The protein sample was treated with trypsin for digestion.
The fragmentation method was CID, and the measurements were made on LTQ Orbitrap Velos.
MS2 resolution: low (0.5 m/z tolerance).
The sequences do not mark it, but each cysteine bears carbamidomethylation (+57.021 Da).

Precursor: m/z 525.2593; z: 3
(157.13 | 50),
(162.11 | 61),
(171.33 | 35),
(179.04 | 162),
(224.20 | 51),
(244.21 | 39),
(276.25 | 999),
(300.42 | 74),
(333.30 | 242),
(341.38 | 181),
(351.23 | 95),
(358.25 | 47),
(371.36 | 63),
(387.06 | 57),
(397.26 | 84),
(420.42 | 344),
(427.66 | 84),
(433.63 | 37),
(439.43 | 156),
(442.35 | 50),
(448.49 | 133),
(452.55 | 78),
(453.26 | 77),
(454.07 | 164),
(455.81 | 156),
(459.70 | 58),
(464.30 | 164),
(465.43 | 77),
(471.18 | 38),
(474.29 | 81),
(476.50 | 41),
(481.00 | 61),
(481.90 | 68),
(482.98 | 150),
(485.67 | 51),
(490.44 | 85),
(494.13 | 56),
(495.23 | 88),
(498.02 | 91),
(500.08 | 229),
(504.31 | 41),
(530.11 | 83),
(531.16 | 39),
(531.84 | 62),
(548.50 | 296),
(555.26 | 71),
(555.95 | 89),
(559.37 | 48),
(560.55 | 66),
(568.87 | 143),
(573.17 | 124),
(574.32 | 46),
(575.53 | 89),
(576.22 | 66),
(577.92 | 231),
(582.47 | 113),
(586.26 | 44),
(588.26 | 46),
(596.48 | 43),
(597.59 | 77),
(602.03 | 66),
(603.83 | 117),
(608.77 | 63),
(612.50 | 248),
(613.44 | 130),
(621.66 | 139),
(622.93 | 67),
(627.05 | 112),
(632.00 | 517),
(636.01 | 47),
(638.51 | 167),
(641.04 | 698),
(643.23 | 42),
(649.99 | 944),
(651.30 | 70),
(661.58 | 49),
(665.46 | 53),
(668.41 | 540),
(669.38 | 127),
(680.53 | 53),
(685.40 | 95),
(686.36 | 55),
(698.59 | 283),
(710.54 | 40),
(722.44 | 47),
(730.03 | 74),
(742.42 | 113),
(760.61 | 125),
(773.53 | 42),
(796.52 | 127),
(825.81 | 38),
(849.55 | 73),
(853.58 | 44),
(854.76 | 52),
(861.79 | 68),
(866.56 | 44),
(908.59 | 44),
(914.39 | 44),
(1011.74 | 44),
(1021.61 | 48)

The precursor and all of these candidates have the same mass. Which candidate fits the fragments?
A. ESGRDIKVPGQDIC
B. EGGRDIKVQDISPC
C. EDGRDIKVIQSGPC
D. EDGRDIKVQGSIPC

Chosen: C (EDGRDIKVIQSGPC).

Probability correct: 0.99
What each peak is: 179.04 [y1 +C], 276.25 [y2 +P], 333.30 [y3 +G], 420.42 [y4 +S], 548.50 [y5 +Q], 661.58 [y6 +I], 760.61 [y7 +V], 665.46 [y12²⁺], 577.92 [b10²⁺], 621.66 [b11²⁺ +S], 649.99 [b12²⁺ +G], 698.59 [b13²⁺ +P], 668.41 [b6-H2O], 796.52 [b7-H2O], 448.49 [b8-H2O²⁺], 612.50 [b11-H2O²⁺], 641.04 [b12-H2O²⁺], 669.38 [b6-H2O iso1]